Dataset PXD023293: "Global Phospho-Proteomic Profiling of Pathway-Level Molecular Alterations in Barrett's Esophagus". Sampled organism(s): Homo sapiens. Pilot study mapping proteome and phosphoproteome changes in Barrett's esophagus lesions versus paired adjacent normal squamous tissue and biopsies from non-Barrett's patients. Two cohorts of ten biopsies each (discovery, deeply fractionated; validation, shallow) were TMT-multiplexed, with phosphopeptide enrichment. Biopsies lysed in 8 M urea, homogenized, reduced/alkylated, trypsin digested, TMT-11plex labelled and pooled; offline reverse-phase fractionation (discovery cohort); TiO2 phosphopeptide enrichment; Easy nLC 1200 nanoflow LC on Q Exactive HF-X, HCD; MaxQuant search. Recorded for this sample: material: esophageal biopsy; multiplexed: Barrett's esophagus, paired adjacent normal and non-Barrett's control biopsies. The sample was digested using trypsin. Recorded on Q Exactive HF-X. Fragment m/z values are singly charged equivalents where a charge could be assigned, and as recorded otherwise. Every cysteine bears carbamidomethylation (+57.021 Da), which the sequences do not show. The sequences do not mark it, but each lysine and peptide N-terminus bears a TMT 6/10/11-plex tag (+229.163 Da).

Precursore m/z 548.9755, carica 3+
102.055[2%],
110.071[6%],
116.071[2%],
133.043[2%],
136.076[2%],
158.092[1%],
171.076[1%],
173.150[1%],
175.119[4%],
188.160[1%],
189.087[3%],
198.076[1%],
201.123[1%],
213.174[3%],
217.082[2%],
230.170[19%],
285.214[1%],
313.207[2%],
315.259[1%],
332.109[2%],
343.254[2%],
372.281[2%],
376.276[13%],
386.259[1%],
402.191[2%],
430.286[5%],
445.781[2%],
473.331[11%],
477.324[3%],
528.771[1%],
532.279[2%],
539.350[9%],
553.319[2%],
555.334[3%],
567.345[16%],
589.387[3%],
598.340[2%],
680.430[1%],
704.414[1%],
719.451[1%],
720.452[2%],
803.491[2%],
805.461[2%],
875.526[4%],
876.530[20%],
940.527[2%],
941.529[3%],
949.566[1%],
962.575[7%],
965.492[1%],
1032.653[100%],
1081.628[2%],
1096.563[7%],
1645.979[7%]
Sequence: ISHICTDNVK
Estimated confidence: secure, 99%
PTMs: only the fixed ones | Elemental formula: C65[13C]8H123N17[15N]2O21S | Monoisotopic mass: 1643.9071 Da | Mass error: -1.5 ppm | Backbone bonds with an ion: 8 of 9 | Protein match: Phosphatidylinositol 3,4,5-trisphosphate 5-phosphatase 1 (INPP5D, Q92835) | Organism: Homo sapiens | Precursor neutral mass: 1643.905 Da | Residues whose order the peaks leave open: N8-V9
Assignments:
376.276	y1
589.387	y3
704.414	y4
805.461	y5
965.492	y6
343.254	b1
430.286	b2
567.345	b3
680.430	b4
528.771	b7 2+
315.259	a1
539.350	a3
110.071	H immonium
133.043	C(cam) immonium
230.170	cleaved tag